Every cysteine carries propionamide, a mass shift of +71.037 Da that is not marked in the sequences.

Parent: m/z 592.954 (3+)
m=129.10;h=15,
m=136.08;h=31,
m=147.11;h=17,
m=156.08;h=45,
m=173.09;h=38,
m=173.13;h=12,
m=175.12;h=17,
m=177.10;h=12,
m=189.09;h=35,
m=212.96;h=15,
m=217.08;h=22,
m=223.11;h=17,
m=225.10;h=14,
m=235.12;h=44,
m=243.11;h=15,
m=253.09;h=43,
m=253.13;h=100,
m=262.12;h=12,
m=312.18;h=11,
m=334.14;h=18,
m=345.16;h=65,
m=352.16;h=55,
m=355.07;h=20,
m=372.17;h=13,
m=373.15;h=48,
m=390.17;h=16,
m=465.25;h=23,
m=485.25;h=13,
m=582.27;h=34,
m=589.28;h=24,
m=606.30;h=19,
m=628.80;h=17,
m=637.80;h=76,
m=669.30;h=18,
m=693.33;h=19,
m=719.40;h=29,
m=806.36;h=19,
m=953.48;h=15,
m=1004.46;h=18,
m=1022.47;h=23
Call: QGGFLPGGGSLHSPMTPH
Probability: 99%
Alternative assignments: none found
PTMs: none
Formula: C78H117N23O23S
Calculated mass: 1775.8413 Da
Intensity explained: 45%
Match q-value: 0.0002
Source protein: Homogentisate 1,2-dioxygenase (HGD, A0A3Q1N7G4)
Residues: 421-438
Protein's organism: Bos taurus
Cleavage: one end was not made by the enzyme
Order taken from the database: Q1-G3, P6-L11, P14-T16
Identified fragments:
253.13	y_2
637.80	y_13^2
373.15	b_4-NH3
156.08	y_1
235.12	y_2-H2O
582.27	y_5
806.36	y_7
669.30	y_6
628.80	y_13-H2O^2
390.17	b_4
243.11	b_3
953.48	b_11-H2O
225.10	b_3-H2O
372.17	b_4-H2O
485.25	b_5-H2O
262.12	int GGF

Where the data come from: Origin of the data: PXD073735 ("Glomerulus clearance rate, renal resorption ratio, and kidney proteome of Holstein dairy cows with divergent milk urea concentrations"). The sample was obtained from Bos taurus. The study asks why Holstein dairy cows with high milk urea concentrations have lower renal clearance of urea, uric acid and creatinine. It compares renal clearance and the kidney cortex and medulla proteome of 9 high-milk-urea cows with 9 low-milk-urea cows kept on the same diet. Sample details: strain: German Holstein; material: kidney cortex and medulla; medium: total mixed ration, 15% crude protein. For digestion, trypsin was used. The experiment used Q Exactive HF as its mass spectrometer.